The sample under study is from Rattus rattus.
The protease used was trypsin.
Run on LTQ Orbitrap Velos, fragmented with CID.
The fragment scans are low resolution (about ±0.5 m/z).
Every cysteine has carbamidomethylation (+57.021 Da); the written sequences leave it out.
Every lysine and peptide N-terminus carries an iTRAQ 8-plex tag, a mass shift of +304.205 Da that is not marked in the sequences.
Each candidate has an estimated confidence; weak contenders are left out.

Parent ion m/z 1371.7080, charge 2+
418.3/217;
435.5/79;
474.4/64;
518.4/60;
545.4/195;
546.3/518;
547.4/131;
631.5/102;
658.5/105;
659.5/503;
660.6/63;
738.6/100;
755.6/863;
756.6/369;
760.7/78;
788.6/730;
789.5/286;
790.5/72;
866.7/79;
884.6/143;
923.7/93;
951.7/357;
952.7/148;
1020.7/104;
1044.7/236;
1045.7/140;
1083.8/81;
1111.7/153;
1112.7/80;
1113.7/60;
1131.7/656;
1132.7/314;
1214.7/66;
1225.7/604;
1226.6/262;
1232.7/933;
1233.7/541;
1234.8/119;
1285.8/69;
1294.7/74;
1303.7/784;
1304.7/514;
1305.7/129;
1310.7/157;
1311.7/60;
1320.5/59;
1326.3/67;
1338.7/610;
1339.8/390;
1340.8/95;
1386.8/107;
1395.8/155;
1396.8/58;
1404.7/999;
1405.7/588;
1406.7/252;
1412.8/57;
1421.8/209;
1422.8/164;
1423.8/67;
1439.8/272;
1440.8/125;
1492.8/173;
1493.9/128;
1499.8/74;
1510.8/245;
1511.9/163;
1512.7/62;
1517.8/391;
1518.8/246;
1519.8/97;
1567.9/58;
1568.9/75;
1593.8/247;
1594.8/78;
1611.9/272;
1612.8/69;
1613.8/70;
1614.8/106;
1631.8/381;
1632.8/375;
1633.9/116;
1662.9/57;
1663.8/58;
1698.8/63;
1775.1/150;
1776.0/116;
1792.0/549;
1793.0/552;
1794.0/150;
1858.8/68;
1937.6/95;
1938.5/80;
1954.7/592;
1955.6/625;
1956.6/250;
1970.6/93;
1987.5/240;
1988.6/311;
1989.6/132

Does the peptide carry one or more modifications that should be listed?
Modifications to report: none.

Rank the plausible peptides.
LQLEYCNLTATSCEPLASVLR - 99%

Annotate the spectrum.
b1 at 418.3, y4 at 474.4, a2 at 518.4, y5 at 545.4, b2 at 546.3, b2 M+1 at 547.4, a3 at 631.5, y6 at 658.5, b3 at 659.5, b3 M+1 at 660.6, y7 at 755.6, y7 M+1 at 756.6, b4 at 788.6, b4 M+1 at 789.5, y8 at 884.6, b5 at 951.7, b5 M+1 at 952.7, y9 at 1044.7, y9 M+1 at 1045.7, b6 at 1111.7, b6 M+1 at 1112.7, y10 at 1131.7, y10 M+1 at 1132.7, y11-H2O at 1214.7, b7 at 1225.7, b7 M+1 at 1226.6, y11 at 1232.7, y11 M+1 at 1233.7, y12-H2O at 1285.8, y12 at 1303.7, y12 M+1 at 1304.7, a8 at 1310.7, b8 at 1338.7, b8 M+1 at 1339.8, y13-H2O at 1386.8, y13 at 1404.7, y13 M+1 at 1405.7, b9-H2O at 1421.8, b9 at 1439.8, b9 M+1 at 1440.8, b10-H2O at 1492.8, b10-H2O M+1 at 1493.9, y14-H2O at 1499.8, b10 at 1510.8, b10 M+1 at 1511.9, y14 at 1517.8, y14 M+1 at 1518.8, b11-H2O at 1593.8, b11 at 1611.9, b11 M+1 at 1612.8, y15-NH3 at 1614.8, y15 at 1631.8, y15 M+1 at 1632.8, b12 at 1698.8, y16 at 1792.0, y16 M+1 at 1793.0, b13 at 1858.8

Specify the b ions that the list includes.
b1, b2, b3, b4, b5, b6, b7, b8, b9, b10, b11, b12 and b13.